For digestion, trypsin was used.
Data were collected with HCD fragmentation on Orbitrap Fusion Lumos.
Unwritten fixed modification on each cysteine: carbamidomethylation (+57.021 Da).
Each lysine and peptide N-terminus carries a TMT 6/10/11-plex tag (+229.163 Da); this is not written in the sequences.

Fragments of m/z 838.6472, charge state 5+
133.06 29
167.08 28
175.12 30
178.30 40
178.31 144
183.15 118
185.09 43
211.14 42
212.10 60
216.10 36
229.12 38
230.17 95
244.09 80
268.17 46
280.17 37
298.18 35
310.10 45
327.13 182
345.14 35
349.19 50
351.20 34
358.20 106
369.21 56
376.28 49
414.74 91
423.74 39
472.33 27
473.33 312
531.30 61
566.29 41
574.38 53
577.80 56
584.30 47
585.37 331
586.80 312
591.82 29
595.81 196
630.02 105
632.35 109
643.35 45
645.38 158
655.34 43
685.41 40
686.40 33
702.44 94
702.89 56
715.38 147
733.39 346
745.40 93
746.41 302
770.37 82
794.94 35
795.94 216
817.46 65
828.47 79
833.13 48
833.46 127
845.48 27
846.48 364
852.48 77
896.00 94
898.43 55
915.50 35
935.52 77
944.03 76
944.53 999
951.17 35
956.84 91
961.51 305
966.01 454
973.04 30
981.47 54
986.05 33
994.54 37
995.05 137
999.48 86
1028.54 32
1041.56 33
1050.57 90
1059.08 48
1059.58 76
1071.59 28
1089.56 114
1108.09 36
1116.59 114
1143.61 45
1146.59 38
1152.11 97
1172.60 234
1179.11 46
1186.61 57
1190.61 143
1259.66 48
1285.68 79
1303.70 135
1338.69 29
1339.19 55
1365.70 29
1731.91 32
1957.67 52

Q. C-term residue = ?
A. K, that is, lysine.

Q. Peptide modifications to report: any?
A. No modifications to list.

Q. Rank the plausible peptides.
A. ATETTIDQTLPIGTSQADQTPSLVSDKDDQTPK
Estimated confidence: 0.99

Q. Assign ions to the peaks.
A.
- 167.08: int. PS-H2O
- 183.15: int. LP-CO
- 185.09: int. PS
- 211.14: int. LP
- 216.10: int. SQ
- 229.12: int. ID
- 230.17: cleaved tag
- 244.09: int. DQ
- 268.17: int. PIG
- 280.17: int. PSL-H2O
- 298.18: int. PSL
- 327.13: int. DQT-H2O
- 345.14: int. DQT
- 369.21: int. PIGT
- 376.28: y1
- 473.33: y2
- 531.30: b3
- 574.38: y3
- 584.30: int. PIGTSQ
- 630.02: y13(3+)
- 632.35: b4
- 645.38: y7(2+)
- 685.41: y4-NH3
- 702.44: y4
- 702.89: y8(2+)
- 715.38: b5-H2O
- 733.39: b5
- 746.41: y9(2+)
- 795.94: y10(2+)
- 817.46: y5
- 828.47: b6-H2O
- 846.48: b6
- 852.48: y11(2+)
- 896.00: y12(2+)
- 935.52: y13-H2O(2+)
- 944.53: y13(2+)
- 961.51: b7
- 986.05: y14-H2O(2+)
- 995.05: y14(2+)
- 1050.57: y15-NH3(2+)
- 1059.08: y15(2+)
- 1059.58: y15(2+) M+1
- 1089.56: b8
- 1108.09: y16-NH3(2+)
- 1116.59: y16(2+)
- 1143.61: y17-NH3(2+)
- 1152.11: y17(2+)
- 1172.60: b9-H2O
- 1190.61: b9
- 1259.66: y19(2+)
- 1285.68: b10-H2O
- 1303.70: b10
- 1338.69: y21(2+)
- 1339.19: y21(2+) M+1

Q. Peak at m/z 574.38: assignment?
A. What appears at m/z 574.38 is y3, namely the last 3 residues (TPK), charge 1+.

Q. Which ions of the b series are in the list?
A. b3, b4, b5, b6, b7, b8, b9 and b10.